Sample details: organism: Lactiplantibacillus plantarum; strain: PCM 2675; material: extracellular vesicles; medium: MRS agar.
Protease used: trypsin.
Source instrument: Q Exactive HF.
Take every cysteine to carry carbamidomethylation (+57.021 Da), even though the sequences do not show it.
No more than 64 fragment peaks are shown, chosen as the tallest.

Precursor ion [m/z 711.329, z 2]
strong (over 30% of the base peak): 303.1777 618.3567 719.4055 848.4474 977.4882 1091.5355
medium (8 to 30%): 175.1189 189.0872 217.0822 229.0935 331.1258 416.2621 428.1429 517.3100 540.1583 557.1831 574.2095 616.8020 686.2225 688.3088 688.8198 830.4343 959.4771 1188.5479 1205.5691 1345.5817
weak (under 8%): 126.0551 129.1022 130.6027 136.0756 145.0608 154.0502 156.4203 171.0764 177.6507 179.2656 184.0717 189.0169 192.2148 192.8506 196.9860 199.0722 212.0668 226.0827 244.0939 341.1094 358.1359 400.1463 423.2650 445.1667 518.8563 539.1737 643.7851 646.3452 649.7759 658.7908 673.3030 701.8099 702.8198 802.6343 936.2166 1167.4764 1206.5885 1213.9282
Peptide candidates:
  SENNEETTTIGAR 0.99
Calculated monoisotopic mass: 1420.6430 Da | Matched intensity: 75% | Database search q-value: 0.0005 | Source protein: Helix-turn-helix domain-containing protein (JH395_05490, A0A166J7K5) | Protein positions: 2-14
Fragment annotation: 175.1189: y1, 303.1777: y3, 416.2621: y4, 517.3100: y5, 618.3567: y6, 719.4055: y7, 848.4474: y8, 977.4882: y9, 1091.5355: y10, 1205.5691: y11, 217.0822: b2, 331.1258: b3, 445.1667: b4, 574.2095: b5, 830.4343: y8-H2O, 959.4771: y9-H2O, 1188.5479: y11-NH3, 199.0722: b2-H2O, 428.1429: b4-NH3, 557.1831: b5-NH3, 686.2225: b6-NH3, 189.0872: a2, 702.8198: p-NH3++, 226.0827: int(EN-H2O), 229.0935: int(NN), 244.0939: int(EN), 358.1359: int(ENN)